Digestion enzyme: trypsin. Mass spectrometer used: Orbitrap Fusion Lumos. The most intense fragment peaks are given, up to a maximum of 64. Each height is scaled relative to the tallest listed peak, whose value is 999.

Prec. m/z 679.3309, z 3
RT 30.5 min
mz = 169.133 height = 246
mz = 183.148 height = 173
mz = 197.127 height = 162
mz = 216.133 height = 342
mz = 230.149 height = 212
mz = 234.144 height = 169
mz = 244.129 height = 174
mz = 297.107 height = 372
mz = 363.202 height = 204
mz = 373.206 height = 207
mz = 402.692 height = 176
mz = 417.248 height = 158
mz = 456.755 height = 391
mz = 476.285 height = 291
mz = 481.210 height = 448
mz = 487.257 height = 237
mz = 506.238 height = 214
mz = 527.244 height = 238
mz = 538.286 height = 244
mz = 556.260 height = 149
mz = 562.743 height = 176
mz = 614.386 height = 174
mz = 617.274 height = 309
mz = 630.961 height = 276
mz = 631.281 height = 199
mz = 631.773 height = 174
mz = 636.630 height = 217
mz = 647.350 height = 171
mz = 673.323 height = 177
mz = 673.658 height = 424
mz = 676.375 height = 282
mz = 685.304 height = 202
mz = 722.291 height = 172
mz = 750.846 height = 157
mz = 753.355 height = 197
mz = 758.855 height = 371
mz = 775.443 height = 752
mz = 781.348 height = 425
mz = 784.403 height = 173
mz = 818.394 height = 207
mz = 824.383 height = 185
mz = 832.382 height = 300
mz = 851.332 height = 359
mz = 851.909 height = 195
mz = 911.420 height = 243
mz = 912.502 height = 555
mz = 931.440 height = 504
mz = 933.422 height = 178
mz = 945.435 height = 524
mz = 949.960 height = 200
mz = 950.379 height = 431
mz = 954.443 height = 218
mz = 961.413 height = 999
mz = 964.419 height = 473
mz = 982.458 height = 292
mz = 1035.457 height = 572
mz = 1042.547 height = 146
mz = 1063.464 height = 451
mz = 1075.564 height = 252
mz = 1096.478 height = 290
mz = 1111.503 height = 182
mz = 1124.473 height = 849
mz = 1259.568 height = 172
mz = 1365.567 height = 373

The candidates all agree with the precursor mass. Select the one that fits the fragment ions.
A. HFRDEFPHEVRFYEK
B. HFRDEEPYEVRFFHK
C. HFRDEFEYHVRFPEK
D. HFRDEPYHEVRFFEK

HFRDEFEYHVRFPEK, candidate C. Ion matches (b and y): 5 for A, 5 for B, 16 for C and 4 for D.

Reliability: high
Ion assignments: y3 373.206, y7(2+) 456.755, b7(2+) 481.210, y8(2+) 538.286, b4 556.260, b8(2+) 562.743, p-H2O(3+) 673.323, p-NH3(3+) 673.658, y5 676.375, b5 685.304, b11(2+) 758.855, y6 775.443, y7 912.502, a7 933.422, b14(2+) 945.435, y14(2+) 949.960, b7 961.413, y8 1075.564, a8 1096.478, b8 1124.473